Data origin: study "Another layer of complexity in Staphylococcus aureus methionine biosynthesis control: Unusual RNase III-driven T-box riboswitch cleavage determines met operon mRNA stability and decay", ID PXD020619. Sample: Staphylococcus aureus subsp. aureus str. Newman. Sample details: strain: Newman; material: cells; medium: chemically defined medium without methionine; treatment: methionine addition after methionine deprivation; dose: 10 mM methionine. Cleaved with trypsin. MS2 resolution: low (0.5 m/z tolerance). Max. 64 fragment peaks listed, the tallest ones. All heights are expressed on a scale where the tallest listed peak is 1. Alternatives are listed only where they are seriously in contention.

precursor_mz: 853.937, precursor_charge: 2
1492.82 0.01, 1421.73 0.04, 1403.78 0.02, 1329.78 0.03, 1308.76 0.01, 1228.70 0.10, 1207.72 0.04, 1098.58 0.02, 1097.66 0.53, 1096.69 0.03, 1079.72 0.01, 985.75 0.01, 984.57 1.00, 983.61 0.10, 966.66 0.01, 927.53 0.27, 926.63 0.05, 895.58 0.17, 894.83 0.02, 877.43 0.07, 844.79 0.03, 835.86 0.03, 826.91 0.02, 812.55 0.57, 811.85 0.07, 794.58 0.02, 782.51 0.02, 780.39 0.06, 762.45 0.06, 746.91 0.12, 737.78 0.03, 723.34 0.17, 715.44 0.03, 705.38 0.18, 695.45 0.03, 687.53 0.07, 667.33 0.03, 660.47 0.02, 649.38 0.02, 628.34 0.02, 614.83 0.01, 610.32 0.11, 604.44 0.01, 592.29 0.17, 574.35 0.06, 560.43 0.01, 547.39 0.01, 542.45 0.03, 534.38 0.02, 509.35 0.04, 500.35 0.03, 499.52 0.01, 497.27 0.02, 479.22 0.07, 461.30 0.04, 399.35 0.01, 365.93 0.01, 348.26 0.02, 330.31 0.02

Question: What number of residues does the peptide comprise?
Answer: Peptide length = 15 residues.

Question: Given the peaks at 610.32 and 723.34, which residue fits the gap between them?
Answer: Gap: 113.02 | Match: leucine or isoleucine (L/I) | Residue mass: 113.08

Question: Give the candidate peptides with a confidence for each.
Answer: ITYTMIGDPSQTITR[Label:13C(6)15N(4)] (high, 99%)

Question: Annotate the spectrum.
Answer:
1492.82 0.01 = ?, 1421.73 0.04 = b13, 1403.78 0.02 = b13-H2O, 1329.78 0.03 = y12, 1308.76 0.01 = ?, 1228.70 0.10 = y11, 1207.72 0.04 = b11, 1098.58 0.02 = y10 13C, 1097.66 0.53 = y10, 1096.69 0.03 = ?, 1079.72 0.01 = ?, 985.75 0.01 = y9 13C, 984.57 1.00 = y9, 983.61 0.10 = ?, 966.66 0.01 = ?, 927.53 0.27 = y8, 926.63 0.05 = ?, 895.58 0.17 = b8, 894.83 0.02 = ?, 877.43 0.07 = b8-H2O, 844.79 0.03 = ?, 835.86 0.03 = ?, 826.91 0.02 = ?, 812.55 0.57 = y7, 811.85 0.07 = ?, 794.58 0.02 = ?, 782.51 0.02 = ?, 780.39 0.06 = b7, 762.45 0.06 = b7-H2O, 746.91 0.12 = y13 2+, 737.78 0.03 = ?, 723.34 0.17 = b6, 715.44 0.03 = y6, 705.38 0.18 = b6-H2O, 695.45 0.03 = a6, 687.53 0.07 = ?, 667.33 0.03 = ?, 660.47 0.02 = ?, 649.38 0.02 = ?, 628.34 0.02 = ?, 614.83 0.01 = ?, 610.32 0.11 = b5, 604.44 0.01 = ?, 592.29 0.17 = b5-H2O, 574.35 0.06 = ?, 560.43 0.01 = ?, 547.39 0.01 = ?, 542.45 0.03 = ?, 534.38 0.02 = ?, 509.35 0.04 = ?, 500.35 0.03 = y4, 499.52 0.01 = ?, 497.27 0.02 = ?, 479.22 0.07 = b4, 461.30 0.04 = b4-H2O, 399.35 0.01 = y3, 365.93 0.01 = ?, 348.26 0.02 = ?, 330.31 0.02 = ?

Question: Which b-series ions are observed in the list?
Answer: b4, b5, b6, b7, b8, b11 and b13.

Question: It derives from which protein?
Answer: Alkyl hydroperoxide reductase C (ahpC, P0A0B5), residues 94 to 108.